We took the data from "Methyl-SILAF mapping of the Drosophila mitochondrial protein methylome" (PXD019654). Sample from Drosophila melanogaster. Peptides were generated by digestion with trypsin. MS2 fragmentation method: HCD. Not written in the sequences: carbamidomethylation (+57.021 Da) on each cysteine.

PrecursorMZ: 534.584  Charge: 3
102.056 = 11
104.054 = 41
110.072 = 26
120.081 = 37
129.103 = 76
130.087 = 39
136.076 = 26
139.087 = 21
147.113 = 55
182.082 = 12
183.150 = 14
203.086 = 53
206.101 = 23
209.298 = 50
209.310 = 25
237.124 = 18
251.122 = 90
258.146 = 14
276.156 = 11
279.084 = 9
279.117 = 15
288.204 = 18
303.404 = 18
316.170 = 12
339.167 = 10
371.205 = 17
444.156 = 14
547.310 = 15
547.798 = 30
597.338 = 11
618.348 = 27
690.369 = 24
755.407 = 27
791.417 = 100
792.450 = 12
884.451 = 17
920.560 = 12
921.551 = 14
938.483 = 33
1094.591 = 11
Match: MM[+15.9949]NDPLEHATGIEK (low); else M[+15.9949]MNDPLEHATGIEK (low)
Positional isomers that this scan does not fully resolve.
Protein: RH49324p (COX5B, Q86NN8)
Protein positions: 62-75
Protein's organism: Drosophila melanogaster
Neutral mass: 1600.730 Da
Matched peaks, taking the likeliest candidate: 102.056 is imm(E); 104.054 is imm(M); 110.072 is imm(H); 129.103 is y1-H2O+; 130.087 is y1-NH3+; 147.113 is y1+; 258.146 is y2-H2O+; 276.156 is y2+; 279.084 is b2+; 444.156 is b4-CH4SO+; 547.310 is y5+; 547.798 is y10++; 618.348 is y6+; 755.407 is y7+; 884.451 is y8+; 1094.591 is y10+